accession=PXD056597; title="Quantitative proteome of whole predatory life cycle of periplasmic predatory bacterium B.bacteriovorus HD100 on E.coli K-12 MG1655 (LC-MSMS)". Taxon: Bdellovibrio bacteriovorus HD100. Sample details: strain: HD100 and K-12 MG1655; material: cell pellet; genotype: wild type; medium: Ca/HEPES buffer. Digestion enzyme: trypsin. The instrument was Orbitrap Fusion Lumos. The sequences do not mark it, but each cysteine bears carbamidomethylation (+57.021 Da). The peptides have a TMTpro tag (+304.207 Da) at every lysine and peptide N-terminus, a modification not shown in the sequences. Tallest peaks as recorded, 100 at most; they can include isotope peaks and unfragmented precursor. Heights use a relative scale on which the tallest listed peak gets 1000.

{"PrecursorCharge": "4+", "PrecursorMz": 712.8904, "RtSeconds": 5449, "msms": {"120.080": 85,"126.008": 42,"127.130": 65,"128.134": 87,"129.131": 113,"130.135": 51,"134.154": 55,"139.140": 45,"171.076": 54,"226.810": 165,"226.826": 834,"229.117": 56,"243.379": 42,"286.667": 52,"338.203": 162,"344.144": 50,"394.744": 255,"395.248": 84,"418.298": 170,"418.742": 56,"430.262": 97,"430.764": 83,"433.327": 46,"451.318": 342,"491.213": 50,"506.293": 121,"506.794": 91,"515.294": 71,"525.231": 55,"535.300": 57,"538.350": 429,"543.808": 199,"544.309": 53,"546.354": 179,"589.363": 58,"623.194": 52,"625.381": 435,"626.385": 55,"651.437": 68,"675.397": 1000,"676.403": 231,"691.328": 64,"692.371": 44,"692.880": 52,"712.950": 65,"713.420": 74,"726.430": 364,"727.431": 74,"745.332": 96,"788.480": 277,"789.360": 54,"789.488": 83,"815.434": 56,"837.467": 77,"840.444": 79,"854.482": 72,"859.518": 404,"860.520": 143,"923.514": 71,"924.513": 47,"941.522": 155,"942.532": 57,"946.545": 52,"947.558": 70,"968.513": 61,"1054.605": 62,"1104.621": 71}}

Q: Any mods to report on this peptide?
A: No.

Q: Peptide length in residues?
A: 21 residues.

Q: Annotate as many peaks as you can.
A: {"120.080": "F immonium", "127.130": "tag reporter", "128.134": "tag reporter", "129.131": "tag reporter", "130.135": "tag reporter", "134.154": "tag reporter", "229.117": "internal VE", "344.144": "internal DVE", "418.298": "b1", "418.742": "y5-H2O(2+)", "451.318": "y1", "491.213": "internal DVEF", "538.350": "y2", "546.354": "b2", "625.381": "y3", "626.385": "y3 iso1", "675.397": "b3", "676.403": "b3 iso1", "726.430": "y4", "727.431": "y4 iso1", "788.480": "b4", "789.488": "b4 iso1", "837.467": "y5-NH3", "854.482": "y5", "859.518": "b5", "860.520": "b5 iso1", "923.514": "y6-H2O", "924.513": "y6-H2O iso1", "941.522": "y6", "942.532": "y6 iso1", "946.545": "b6", "1054.605": "y7", "1104.621": "b8"}

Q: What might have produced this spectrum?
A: LQELASTGLSDVEFLSQTSSK
How sure: 0.99

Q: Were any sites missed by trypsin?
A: No, none.

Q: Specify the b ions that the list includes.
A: b1, b2, b3, b4, b5, b6 and b8.